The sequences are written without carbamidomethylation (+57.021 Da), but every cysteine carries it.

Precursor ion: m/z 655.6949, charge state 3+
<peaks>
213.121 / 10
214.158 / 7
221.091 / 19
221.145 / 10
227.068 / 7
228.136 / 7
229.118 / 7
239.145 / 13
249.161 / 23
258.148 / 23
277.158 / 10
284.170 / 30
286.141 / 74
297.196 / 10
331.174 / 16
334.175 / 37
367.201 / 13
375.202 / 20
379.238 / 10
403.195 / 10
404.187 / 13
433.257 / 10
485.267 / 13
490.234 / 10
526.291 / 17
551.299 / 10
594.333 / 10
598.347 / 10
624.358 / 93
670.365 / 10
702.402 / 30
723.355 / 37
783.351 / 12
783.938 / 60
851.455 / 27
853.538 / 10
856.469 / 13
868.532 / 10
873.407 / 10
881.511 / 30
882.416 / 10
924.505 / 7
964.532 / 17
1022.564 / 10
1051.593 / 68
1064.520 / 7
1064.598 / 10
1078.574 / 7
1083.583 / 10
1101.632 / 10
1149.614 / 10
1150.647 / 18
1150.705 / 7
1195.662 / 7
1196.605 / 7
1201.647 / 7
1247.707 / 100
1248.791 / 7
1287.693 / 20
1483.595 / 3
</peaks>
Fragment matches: 1247.707 -> y11; 624.358 -> y11(2+); 286.141 -> b3; 1051.593 -> y9; 783.938 -> y14(2+); 723.355 -> y6; 334.175 -> int(LYG); 702.402 -> y13(2+); 851.455 -> y7; 258.148 -> a3; 249.161 -> int(LY-28); 221.091 -> int(YG); 1150.647 -> y10; 526.291 -> y9(2+); 964.532 -> y8; 367.201 -> y3; 277.158 -> int(LY); 598.347 -> y16(3+); 594.333 -> y5; 228.136 -> int(NI)
Proposed sequence: DGLLYGVPVSIKENIGYK
Est. probability: 99%
Modifications: none
Formula: C91H145N21O27
Monoisotopic mass: 1964.0619 Da
Share of listed intensity explained: 61%
Cleavages seen: 12 of 17
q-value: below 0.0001
Neutral mass: 1964.063 Da
Order not fixed by the main ion series: D1-G2, G6-V7, N14-I15, G16-K18

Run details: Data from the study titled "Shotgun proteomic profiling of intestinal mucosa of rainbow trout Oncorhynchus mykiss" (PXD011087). This sample is of Oncorhynchus mykiss origin. Recorded for this sample: material: posterior intestinal mucosa; treatment: Yersinia ruckeri biotype 2 (A7959-11) bath exposure; time: 3 days post exposure; extract: FASP tryptic digest. Proteins were digested with trypsin. Mass spectrometer used: TripleTOF 5600.